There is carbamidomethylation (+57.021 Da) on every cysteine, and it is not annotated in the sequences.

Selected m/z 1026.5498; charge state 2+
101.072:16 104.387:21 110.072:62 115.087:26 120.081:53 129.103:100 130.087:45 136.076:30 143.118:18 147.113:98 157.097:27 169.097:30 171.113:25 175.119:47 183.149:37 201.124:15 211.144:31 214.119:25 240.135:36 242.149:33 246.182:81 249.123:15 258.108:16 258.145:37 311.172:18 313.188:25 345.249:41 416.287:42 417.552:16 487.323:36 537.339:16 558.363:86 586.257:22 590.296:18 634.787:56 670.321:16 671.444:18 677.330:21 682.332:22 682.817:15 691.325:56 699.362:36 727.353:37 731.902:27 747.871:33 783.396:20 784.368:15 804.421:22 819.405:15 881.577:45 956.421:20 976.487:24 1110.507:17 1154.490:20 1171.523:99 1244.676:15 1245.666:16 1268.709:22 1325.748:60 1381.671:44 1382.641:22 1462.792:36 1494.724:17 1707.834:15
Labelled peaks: Imm-H 110.072, Imm-F 120.081, a2 129.103, y1-NH3 130.087, internal AV-CO 143.118, y1 147.113, b2 157.097, internal AV 171.113, internal PL-CO 183.149, internal VT 201.124, internal PL 211.144, internal AAA 214.119, b3-H2O 240.135, internal AAV 242.149, y2 246.182, internal TF 249.123, b3 258.145, internal AAAV 313.188, y3 345.249, y4 416.287, y5 487.323, internal PLIAAA 537.339, y6 558.363, b12²⁺ 586.257, b6 590.296, b13²⁺ 634.787, y7 671.444, b14-H2O²⁺ 682.332, b14-NH3²⁺ 682.817, b14²⁺ 691.325, a7 699.362, b7 727.353, y15²⁺ 731.902, b15²⁺ 747.871, b16²⁺ 783.396, b8 784.368, y9 881.577, b10 956.421, b12-NH3 1154.490, b12 1171.523, y13 1268.709, y14 1325.748, b14 1381.671, y15 1462.792, b15 1494.724, b18 1707.834
Leading candidate: GVTFNAHGGDTNPLIAAAVVK
How sure: confident, 99%
Mods: none
Error: +2.5 ppm
Share of listed intensity explained: 82%
Cleavages seen: 15 of 20
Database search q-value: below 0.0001
Organism: Bordetella bronchiseptica
Residues the ladder does not order: G1-V2, F4-A6, G9-D10, T11-N12

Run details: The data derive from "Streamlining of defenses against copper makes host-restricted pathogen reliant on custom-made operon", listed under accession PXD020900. The sample material stems from Bordetella bronchiseptica. The sample: material: cells; medium: Stainer-Scholte medium. Digested with trypsin. Instrument = Q Exactive.